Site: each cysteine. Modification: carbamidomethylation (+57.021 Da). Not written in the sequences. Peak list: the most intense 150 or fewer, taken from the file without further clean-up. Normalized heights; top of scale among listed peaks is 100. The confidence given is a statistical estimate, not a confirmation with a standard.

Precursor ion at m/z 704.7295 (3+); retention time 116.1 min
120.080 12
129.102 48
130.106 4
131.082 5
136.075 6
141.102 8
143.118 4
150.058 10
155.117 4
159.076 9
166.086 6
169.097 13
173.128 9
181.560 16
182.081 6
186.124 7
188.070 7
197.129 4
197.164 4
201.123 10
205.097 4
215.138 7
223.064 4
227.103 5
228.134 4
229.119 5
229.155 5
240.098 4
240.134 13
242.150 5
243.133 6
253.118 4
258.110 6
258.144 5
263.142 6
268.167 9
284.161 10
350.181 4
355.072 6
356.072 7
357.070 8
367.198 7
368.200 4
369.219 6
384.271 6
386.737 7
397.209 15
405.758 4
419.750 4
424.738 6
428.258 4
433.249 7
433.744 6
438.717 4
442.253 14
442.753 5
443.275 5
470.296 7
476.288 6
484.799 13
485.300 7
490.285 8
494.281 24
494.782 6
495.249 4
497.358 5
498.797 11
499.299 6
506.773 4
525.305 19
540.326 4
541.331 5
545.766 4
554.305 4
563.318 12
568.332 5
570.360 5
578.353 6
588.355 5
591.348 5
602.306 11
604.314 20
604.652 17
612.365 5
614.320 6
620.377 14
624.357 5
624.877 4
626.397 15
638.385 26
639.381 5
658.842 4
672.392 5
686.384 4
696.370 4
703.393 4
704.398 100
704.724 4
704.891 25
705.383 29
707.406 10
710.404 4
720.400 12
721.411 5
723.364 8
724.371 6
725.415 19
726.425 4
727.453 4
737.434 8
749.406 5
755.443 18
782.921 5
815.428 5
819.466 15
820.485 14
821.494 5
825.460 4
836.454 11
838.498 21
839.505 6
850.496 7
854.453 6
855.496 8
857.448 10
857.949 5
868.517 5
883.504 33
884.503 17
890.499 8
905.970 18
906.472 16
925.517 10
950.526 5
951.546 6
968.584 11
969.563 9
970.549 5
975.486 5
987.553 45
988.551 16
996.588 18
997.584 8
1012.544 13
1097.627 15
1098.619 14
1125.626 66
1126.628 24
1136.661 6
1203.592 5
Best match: RKVIEEQLEPAVEKISIM
Confidence: confident, 99%
Runners-up: none in contention
PTMs: none; Calculated mass: 2111.1660 Da; Precursor error: +0.3 ppm; Cleavages seen: 15 of 17; Taxon: Homo sapiens; Cleavage: one end was not made by the enzyme
Peak identities:
150.06	y(1)
263.14	y(2)
268.17	int(PAV)
350.18	y(3)
369.22	b(6)-H2O++
384.27	b(3)
397.21	int(EPAV)
433.25	b(7)-H2O++
433.74	b(7)-NH3++
442.25	b(7)++
442.75	b(7)++ isotope
470.30	int(KVIE)
490.29	b(8)-NH3++
494.28	y(9)++
494.78	y(9)++ isotope
497.36	b(4)
498.80	b(8)++
499.30	b(8)++ isotope
525.31	int(PAVEK)
554.31	b(9)-H2O++
563.32	b(9)++
591.35	y(5)
626.40	b(5)
638.39	int(PAVEKI)
704.72	precursor+++
720.40	y(6)
737.43	b(6)-H2O
755.44	b(6)
819.47	y(7)
825.46	b(14)++
883.50	b(7)
884.50	b(7) isotope
890.50	y(8)
905.97	y(16)-NH3++
906.47	y(16)-NH3++ isotope
925.52	b(16)++
968.58	a(8)
987.55	y(9)
988.55	y(9) isotope
996.59	b(8)
997.58	b(8) isotope
1097.63	a(9)
1125.63	b(9)
1126.63	b(9) isotope

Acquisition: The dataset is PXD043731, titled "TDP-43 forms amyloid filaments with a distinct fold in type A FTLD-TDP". The sample is from Homo sapiens. The protein sample was treated with chymotrypsin for digestion. MS instrument: Orbitrap Eclipse | fragmentation: HCD.